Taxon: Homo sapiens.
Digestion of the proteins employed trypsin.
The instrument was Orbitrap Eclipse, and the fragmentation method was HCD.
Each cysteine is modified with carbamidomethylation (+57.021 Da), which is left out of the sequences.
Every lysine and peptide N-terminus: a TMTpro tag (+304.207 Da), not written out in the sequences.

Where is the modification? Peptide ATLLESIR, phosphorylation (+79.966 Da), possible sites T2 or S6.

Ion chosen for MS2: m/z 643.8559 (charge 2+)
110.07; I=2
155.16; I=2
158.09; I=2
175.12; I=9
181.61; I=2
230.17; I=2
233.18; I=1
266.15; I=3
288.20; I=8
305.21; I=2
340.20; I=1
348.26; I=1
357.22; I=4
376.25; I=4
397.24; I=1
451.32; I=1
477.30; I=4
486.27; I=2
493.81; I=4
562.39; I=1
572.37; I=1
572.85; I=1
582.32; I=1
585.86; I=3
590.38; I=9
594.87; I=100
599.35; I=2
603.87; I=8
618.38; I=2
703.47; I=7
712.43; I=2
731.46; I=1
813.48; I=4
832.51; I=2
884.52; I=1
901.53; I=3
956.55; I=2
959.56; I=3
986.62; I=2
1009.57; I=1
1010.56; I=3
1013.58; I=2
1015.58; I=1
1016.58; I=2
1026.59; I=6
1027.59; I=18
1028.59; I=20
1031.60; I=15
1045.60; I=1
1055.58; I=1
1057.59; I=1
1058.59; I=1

Looking at b2 at 477.30, b3 at 590.38 and b4 at 703.47, the match is with S6, not with T2. The site is S6, that is, ATLLES[Phospho]IR.

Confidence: 99%
Explained peaks: 594.87 is prec-H3PO4++ | 590.38 is b3 | 175.12 is y1 | 288.20 is y2 | 703.47 is b4 | 477.30 is b2 | 813.48 is y7-H3PO4 | 357.22 is y3-H3PO4 | 376.25 is b1 | 901.53 is b6-H3PO4 | 832.51 is b5 | 486.27 is y4-H3PO4 | 158.09 is y1-NH3 | 305.21 is tag ion | 712.43 is y6-H3PO4 | 599.35 is y5-H3PO4 | 572.37 is b3-H2O | 348.26 is a1 | 562.39 is a3